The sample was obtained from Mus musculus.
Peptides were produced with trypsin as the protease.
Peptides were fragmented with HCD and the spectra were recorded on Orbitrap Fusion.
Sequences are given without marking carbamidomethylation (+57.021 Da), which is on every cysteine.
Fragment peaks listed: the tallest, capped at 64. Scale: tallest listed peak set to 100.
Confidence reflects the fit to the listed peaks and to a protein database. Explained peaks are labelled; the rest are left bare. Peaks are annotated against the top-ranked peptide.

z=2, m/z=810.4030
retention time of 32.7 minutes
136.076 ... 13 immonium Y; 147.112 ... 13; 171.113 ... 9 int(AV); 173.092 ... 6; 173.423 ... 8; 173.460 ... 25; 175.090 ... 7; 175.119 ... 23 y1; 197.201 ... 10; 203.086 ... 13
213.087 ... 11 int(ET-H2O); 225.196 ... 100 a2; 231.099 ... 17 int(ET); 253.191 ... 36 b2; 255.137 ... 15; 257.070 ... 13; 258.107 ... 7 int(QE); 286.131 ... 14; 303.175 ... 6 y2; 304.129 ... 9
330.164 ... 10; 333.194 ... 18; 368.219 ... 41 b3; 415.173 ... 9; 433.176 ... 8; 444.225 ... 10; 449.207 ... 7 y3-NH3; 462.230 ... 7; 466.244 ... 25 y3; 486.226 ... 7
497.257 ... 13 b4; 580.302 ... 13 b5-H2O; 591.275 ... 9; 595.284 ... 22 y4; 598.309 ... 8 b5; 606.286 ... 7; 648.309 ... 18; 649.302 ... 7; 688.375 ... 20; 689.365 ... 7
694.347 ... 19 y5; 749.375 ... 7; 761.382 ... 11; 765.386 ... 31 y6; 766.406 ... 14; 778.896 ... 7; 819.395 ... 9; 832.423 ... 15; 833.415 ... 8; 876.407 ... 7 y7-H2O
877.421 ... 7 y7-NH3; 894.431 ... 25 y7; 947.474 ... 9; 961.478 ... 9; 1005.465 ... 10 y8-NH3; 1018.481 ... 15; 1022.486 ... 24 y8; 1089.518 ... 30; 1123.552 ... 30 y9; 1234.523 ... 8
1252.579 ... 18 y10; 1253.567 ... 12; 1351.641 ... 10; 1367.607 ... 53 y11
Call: [Delta:H(2)C(2)]-ILDETQEAVEYQR (85%)
Calculated mass: 1618.7839 Da; Precursor mass error: +4.7 ppm; Protein: Charged multivesicular body protein 6 (Chmp6, P0C0A3); Protein's organism: Mus musculus; Precursor neutral mass: 1618.791 Da